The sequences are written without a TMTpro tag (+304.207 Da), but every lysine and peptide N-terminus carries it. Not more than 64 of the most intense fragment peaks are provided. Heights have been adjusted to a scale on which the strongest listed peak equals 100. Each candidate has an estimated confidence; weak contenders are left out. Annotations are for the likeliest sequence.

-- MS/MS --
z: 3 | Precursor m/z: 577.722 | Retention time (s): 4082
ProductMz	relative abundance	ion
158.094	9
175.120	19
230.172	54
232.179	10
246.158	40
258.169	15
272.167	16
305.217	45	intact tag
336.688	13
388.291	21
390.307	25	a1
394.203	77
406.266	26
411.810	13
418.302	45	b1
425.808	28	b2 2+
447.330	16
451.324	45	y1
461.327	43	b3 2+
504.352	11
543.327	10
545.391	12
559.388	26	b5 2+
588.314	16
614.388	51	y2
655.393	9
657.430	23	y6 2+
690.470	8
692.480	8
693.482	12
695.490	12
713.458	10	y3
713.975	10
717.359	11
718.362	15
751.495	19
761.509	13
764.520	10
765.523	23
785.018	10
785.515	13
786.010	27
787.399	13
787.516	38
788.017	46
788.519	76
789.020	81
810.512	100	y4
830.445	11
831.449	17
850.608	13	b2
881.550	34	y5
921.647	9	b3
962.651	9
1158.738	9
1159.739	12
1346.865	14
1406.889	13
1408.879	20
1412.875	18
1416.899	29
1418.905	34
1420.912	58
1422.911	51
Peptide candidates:
1) IKAPVYK 0.99
Mods: only the fixed ones; Matched intensity: 31%; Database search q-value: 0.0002; From protein: Phenylalanine--tRNA ligase beta subunit (Farsb, Q9WUA2); Taxon: Mus musculus
Further peaks fit a co-eluting peptide: THEDILENLDAR [z=3] - y1 = 175.12; y2 = 246.16; b2 = 543.33; y5 = 588.31; y6 = 717.36; b4 = 787.40; y7 = 830.45

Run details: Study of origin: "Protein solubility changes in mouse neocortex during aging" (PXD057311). Organism(s): Mus musculus. Recorded for this sample: run type: fraction series; material: neocortex; fraction: basic pH fraction 42. Peptides were produced with trypsin as the protease. Tandem mass spectra were obtained on Orbitrap Exploris 480 by means of HCD fragmentation.